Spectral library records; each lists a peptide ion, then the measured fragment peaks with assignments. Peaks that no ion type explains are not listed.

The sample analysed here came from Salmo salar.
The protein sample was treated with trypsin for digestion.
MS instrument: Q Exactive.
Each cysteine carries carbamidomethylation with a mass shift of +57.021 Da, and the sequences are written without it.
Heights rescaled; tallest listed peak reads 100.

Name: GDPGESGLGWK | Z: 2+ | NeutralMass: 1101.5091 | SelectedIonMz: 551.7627
m/e,abundance,ion
159.092,21,W immonium
284.124,17,internal PGE
333.192,11,y2
390.214,23,y3
465.738,64,y9 2+
560.319,15,y5
647.350,34,y6
776.393,24,y7
833.414,100,y8
930.468,13,y9
Reliability: 99%

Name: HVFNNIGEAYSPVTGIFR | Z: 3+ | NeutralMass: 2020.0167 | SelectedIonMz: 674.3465
m/e,abundance,ion
175.119,11,y1
187.071,14,internal GE
209.140,15,a2
237.134,21,b2
258.109,6,internal GEA
305.160,6,y2-NH3
355.199,6,internal PVTG
363.190,7,b6 2+
366.192,10,b3-H2O
384.202,5,b3
391.702,7,b7 2+
395.233,18,y7 2+
447.706,2,b8-NH3 2+
456.222,1,b8 2+
475.268,1,y4-NH3
489.245,2,internal FNNI
492.295,14,y4
498.246,13,b4
576.315,3,y5-NH3
584.290,5,a5
593.340,39,y5
612.287,54,b5
692.411,16,y6
697.380,7,a6
725.374,27,b6
782.392,16,b7
789.461,100,y7
876.493,52,y8
911.434,24,b8
954.478,4,a9
982.472,24,b9
1021.543,2,y9-H2O
1039.559,30,y9
1110.595,16,y10
1278.654,2,y12-H2O
1296.659,14,y12
Reliability: 99%

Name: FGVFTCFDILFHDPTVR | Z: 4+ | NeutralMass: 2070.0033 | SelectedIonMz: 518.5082
m/e,abundance,ion
175.119,11,y1
199.180,21,internal IL-CO
205.097,10,b2
227.175,16,internal IL
253.093,10,internal HD
263.104,7,internal FD
285.135,9,internal FH
304.165,14,b3
342.202,5,internal DIL
348.192,6,internal VFT
362.689,23,y6 2+
376.186,7,internal FDI
400.161,7,internal FHD
436.224,12,y7 2+
451.236,3,b4
454.276,5,y4-H2O
455.260,7,y4-NH3
472.287,100,y4
492.764,10,y8 2+
513.247,2,internal LFHD
534.272,6,b5-H2O
549.309,2,y9 2+
587.314,16,y5
606.819,5,y10 2+
680.359,3,y11 2+
694.297,4,b6-H2O
724.371,26,y6
871.442,20,y7
984.528,8,y8
Reliability: 99%

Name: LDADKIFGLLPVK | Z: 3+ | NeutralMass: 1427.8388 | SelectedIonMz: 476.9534
m/e,abundance,ion
169.133,26,internal PV-CO
197.128,20,internal PV
201.123,22,a2
229.118,20,b2
244.129,16,internal DK
302.097,3,internal DAD
315.166,2,internal ADK
318.181,16,internal IFG
325.221,2,y3-H2O
343.233,100,y3
357.212,6,internal DKI
415.180,2,b4
428.249,9,internal ADKI
431.266,7,internal IFGL
456.316,17,y4
525.265,8,b5-H2O
543.278,15,b5
626.424,21,y6
638.350,2,b6-H2O
773.493,36,y7
832.455,3,a8
860.447,10,b8
886.573,17,y8
973.537,11,b9
Reliability: 99%

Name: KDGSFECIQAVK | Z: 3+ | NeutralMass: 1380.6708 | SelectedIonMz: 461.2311
m/e,abundance,ion
185.589,19,b4-H2O 2+
200.102,23,internal QA
242.149,44,internal IQ
244.129,58,b2
246.127,63,internal CI-CO
274.121,30,internal CI
299.171,41,internal QAV
313.187,46,internal IQA
317.218,83,y3
370.172,47,b4-H2O
388.182,43,b4
402.179,42,internal CIQ
427.265,63,y4-H2O
428.249,88,y4-NH3
445.277,93,y4
473.217,39,internal CIQA
507.256,24,a5
517.239,46,b5-H2O
535.251,98,b5
558.361,93,y5
646.286,25,b6-H2O
664.295,61,b6
718.389,100,y6
806.315,13,b7-H2O
824.324,43,b7
829.424,16,y7-H2O
847.435,8,y7
937.412,6,b8
Reliability: 99%